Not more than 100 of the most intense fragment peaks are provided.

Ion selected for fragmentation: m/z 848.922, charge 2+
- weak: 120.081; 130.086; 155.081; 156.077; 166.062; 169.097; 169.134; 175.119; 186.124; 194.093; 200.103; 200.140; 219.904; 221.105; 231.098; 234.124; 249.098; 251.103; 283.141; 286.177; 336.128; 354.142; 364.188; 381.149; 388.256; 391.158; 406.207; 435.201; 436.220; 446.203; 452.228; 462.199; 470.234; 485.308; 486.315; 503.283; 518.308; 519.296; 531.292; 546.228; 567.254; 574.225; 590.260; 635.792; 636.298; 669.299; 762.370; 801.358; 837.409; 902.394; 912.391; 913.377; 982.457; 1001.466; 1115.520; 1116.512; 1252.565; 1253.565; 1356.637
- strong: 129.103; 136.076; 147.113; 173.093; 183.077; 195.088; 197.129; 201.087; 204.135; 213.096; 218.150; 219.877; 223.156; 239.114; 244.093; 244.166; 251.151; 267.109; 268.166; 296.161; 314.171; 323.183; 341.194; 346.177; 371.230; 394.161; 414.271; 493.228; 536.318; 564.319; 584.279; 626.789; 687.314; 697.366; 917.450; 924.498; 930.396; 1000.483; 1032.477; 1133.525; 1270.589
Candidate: EALLHTDGYINEHGK
ID confidence: secure
Modifications: none
Calculated mass: 1695.8216 Da
Cleavages seen: 13 of 14
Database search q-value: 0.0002
Protein match: 5'-3' exoribonuclease 1 (XRN1, P22147)
Location: 315-329
Protein's organism: Saccharomyces cerevisiae
Neutral mass: 1695.829 Da
Stretches of unproven order: E1-A2
Matched peaks:
- y1, 147.11
- y2, 204.14
- y3, 341.19
- y4, 470.23
- y5, 584.28
- y6, 697.37
- y8, 917.45
- y9, 1032.48
- y10, 1133.53
- y11, 1270.59
- y11++, 635.79
- b2, 201.09
- b3, 314.17
- b5, 564.32
- b8, 837.41
- b9, 1000.48
- b12, 1356.64
- y1-H2O, 129.10
- y1-NH3, 130.09
- y2-H2O, 186.12
- y3-H2O, 323.18
- y4-H2O, 452.23
- y10-H2O, 1115.52
- y10-NH3, 1116.51
- y11-H2O, 1252.57
- y11-NH3, 1253.57
- y11-H2O++, 626.79
- b2-H2O, 183.08
- b3-H2O, 296.16
- b7-H2O, 762.37
- b9-H2O, 982.46
- a2, 173.09
- a3, 286.18
- a5, 536.32
- int. HG, 195.09
- int. HT-H2O, 221.11
- int. LH-CO, 223.16
- int. HT, 239.11
- int. NE, 244.09
- int. EH-H2O, 249.10
- int. LH, 251.15
- int. EH, 267.11
- int. HTD, 354.14
- int. NEH, 381.15
- Imm-Y, 136.08
- y11++ isotope, 636.30

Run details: organism=Saccharomyces cerevisiae. The sample: strain: BY4741; material: anti-HA immunoprecipitate of cell lysate; genotype: rub1 deletion expressing HA-tagged P. falciparum NEDD8; treatment: anti-HA immunoprecipitation; medium: YPD; extract: in-gel tryptic digest. Digestion enzyme: trypsin. The peptide ions were fragmented by HCD; the mass spectrometer was Q Exactive HF.